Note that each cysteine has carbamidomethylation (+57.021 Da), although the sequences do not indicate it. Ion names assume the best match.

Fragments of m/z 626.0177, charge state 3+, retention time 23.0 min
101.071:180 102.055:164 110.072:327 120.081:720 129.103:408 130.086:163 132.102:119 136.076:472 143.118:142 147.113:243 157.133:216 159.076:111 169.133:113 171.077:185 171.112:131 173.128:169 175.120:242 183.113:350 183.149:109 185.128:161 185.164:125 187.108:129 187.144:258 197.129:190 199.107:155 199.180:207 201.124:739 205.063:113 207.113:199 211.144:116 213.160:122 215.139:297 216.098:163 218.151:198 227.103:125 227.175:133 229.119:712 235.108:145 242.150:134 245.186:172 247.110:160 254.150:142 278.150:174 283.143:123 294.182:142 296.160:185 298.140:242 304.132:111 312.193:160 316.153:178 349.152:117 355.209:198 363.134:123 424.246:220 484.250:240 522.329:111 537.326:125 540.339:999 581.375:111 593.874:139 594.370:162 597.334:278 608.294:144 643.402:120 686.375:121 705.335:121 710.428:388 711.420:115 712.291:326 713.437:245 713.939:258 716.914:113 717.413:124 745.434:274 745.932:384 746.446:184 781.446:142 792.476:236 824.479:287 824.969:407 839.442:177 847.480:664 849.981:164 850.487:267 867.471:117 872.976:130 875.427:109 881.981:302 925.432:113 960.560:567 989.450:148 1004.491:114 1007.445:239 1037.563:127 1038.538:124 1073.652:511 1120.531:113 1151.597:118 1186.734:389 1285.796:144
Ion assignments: immonium E = 102.055, immonium H = 110.072, y1-H2O+ = 129.103, y1-NH3+ = 130.086, y1+ = 147.113, a2+ = 201.124, internal-SAG = 216.098, y2+ = 218.151, b2+ = 229.119, b3-H2O+ = 298.140, internal-GM(ox)V = 304.132, b3+ = 316.153, y3+ = 355.209, internal-SAGM(ox) = 363.134, y7++ = 424.246, y4+ = 484.250, y9++ = 537.326, y10++ = 593.874, y5+ = 597.334, y11++ = 643.402, y6+ = 710.428, y13-CH4SO++ = 713.437, y13-CH4SO++ isotope = 713.939, y12++ = 716.914, y12++ isotope = 717.413, y13++ = 745.434, y13++ isotope = 745.932, y15++ = 824.479, y7+ = 847.480, y16-CH4SO++ = 849.981, y16-CH4SO++ isotope = 850.487, y16-H2O++ = 872.976, y16++ = 881.981, y8+ = 960.560, y9+ = 1073.652, y10+ = 1186.734, y11+ = 1285.796
Suggested sequence: IDSAGM(ox)VLLIHLIEHAK 0.99
Elemental formula: C84H142N22O24S; Calculated mass: 1875.0288 Da; Backbone bonds with an ion: 16 of 16; Source protein: Anti-sigma B factor antagonist, putative (VC_2516, Q9KP60); Position in protein: 52-68; Observed mass: 1875.031 Da; Stretches of unproven order: none

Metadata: The sample was obtained from Vibrio cholerae O1 biovar El Tor str. N16961. Sample conditions: strain: N16961; material: membrane fraction; fraction: gel band 10. The protein sample was treated with trypsin for digestion. The spectra were recorded on Orbitrap Fusion Lumos.